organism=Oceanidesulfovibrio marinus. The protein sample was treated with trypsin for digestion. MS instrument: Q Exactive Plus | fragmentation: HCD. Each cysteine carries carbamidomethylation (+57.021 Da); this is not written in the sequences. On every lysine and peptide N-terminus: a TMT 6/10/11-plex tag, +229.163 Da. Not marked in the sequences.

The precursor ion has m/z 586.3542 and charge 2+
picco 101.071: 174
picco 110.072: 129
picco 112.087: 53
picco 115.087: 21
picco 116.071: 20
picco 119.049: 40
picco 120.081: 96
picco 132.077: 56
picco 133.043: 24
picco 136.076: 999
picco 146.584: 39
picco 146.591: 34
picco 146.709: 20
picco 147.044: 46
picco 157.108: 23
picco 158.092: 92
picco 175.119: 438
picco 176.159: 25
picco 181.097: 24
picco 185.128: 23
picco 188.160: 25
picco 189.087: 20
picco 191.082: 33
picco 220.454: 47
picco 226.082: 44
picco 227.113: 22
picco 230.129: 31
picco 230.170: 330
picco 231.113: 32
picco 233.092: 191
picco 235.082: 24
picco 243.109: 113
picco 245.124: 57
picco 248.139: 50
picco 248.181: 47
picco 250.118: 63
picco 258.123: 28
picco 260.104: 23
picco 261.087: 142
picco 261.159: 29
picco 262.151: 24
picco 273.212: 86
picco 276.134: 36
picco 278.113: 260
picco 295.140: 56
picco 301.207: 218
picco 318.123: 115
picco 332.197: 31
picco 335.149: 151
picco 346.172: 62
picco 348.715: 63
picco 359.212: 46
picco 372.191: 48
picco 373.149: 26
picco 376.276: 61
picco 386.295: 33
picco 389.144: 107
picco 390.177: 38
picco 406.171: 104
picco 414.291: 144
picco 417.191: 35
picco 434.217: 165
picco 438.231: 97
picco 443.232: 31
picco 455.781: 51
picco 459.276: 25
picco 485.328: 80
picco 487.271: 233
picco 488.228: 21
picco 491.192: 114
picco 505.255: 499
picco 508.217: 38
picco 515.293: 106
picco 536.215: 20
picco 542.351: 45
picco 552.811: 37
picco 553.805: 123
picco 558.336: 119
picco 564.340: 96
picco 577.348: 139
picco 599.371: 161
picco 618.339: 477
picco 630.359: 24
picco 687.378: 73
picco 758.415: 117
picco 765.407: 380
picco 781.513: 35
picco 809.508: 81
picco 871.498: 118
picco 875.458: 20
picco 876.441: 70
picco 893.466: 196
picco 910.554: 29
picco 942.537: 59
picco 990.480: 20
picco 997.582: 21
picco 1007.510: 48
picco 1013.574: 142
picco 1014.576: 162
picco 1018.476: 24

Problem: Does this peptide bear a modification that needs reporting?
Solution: No reportable modification.

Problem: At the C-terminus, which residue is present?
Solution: Residue: arginine (R).

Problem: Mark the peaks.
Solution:
175.119 y1+
262.151 y2+
630.359 y6+
687.378 y7+
758.415 y8+
871.498 y9+
301.207 b1+
414.291 b2+
485.328 b3+
542.351 b4+
599.371 b5+
809.508 b7+
910.554 b8+
997.582 b9+
157.108 y1-H2O+
158.092 y1-NH3+
245.124 y2-NH3+
346.172 y3-NH3+
273.212 a1+
386.295 a2+
781.513 a7+
577.348 precursor-H2O++
112.087 imm(R-NH3)
230.170 intact tag

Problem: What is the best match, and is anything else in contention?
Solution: ALAGGPLTSR
Probability correct: 0.99
Could also be: -